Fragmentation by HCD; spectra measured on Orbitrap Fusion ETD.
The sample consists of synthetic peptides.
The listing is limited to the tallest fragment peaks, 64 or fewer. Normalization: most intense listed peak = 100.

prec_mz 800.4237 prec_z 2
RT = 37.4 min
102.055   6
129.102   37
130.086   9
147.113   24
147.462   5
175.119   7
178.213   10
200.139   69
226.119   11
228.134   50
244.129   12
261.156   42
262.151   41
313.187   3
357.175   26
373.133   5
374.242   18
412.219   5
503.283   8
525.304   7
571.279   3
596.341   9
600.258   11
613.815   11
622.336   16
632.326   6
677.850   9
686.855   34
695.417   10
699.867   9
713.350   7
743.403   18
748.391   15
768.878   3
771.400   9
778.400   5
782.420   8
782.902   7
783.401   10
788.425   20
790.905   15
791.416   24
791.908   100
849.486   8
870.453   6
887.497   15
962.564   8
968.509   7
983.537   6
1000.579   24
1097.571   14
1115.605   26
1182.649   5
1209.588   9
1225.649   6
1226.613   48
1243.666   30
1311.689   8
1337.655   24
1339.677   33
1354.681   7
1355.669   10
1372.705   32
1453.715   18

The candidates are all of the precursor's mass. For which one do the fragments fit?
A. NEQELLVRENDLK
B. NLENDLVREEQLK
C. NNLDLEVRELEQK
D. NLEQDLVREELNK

Answer D: NLEQDLVREELNK. b and y ions that find a matching peak: 4 for A, 9 for B, 3 for C and 24 for D.

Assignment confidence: 99%
Peak annotations: 147.113 -> y1, 261.156 -> y2, 374.242 -> y3, 503.283 -> y4, 632.326 -> y5, 788.425 -> y6, 887.497 -> y7, 1000.579 -> y8, 1115.605 -> y9, 1243.666 -> y10, 622.336 -> y10^2+, 1372.705 -> y11, 686.855 -> y11^2+, 743.403 -> y12^2+, 228.134 -> b2, 357.175 -> b3, 600.258 -> b5, 713.350 -> b6, 968.509 -> b8, 1097.571 -> b9, 1226.613 -> b10, 613.815 -> b10^2+, 1339.677 -> b11, 1453.715 -> b12, 129.102 -> y1-18, 130.086 -> y1-17, 244.129 -> y2-17, 771.400 -> y6-17, 870.453 -> y7-17, 983.537 -> y8-17, 1225.649 -> y10-18, 1354.681 -> y11-18, 1355.669 -> y11-17, 677.850 -> y11-18^2+, 1209.588 -> b10-17, 200.139 -> a2, 1311.689 -> a11, 791.416 -> precursor-18^2+, 791.908 -> precursor-17^2+, 373.133 -> EQD internal, 102.055 -> immonium E